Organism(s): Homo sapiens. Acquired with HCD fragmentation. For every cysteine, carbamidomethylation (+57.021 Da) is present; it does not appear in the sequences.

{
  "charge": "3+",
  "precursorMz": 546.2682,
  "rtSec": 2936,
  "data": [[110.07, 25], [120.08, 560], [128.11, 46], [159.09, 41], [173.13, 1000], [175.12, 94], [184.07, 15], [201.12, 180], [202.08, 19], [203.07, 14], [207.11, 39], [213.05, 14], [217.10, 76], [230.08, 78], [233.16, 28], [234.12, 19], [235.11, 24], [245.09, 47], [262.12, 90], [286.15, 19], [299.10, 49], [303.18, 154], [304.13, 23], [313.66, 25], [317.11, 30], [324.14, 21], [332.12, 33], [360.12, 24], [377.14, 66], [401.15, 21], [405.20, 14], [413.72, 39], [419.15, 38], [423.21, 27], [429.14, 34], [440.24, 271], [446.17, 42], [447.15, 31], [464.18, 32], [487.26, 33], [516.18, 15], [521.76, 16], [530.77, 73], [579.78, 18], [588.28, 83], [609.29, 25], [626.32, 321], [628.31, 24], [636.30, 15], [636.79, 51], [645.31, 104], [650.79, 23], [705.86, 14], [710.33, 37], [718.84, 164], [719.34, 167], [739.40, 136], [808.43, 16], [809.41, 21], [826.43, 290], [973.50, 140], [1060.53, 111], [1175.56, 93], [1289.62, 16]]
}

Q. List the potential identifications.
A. SLFNDSFSLWHQR [firm]

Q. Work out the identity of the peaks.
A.
imm(H) 110.07
imm(F) 120.08
imm(W) 159.09
a2 173.13
y1 175.12
b2 201.12
ND-CO internal 202.08
DS internal 203.07
SF-CO internal 207.11
SF-H2O internal 217.10
ND internal 230.08
FN-CO internal 234.12
SF internal 235.11
FN internal 262.12
y2-NH3 286.15
NDS-H2O internal 299.10
y2 303.18
y4++ 313.66
NDS internal 317.11
WH internal 324.14
FND internal 377.14
y6-NH3++ 405.20
y6++ 413.72
y3-NH3 423.21
y3 440.24
FNDS internal 464.18
y7++ 487.26
y8-H2O++ 521.76
y8++ 530.77
y9-NH3++ 579.78
y9++ 588.28
y4-NH3 609.29
y4 626.32
y10-H2O++ 636.30
y10-NH3++ 636.79
y10++ 645.31
y11-NH3++ 710.33
y11++ 718.84
y11++ iso1 719.34
y5 739.40
y6-NH3 809.41
y6 826.43
y7 973.50
y8 1060.53
y9 1175.56

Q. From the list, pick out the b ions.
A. b2.

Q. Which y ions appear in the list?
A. y1, y2, y3, y4, y5, y6, y7, y8, y9, y10 and y11.

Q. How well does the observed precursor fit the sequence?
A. The theoretical value, m/z 546.2671, yields a relative error of +2.1 ppm.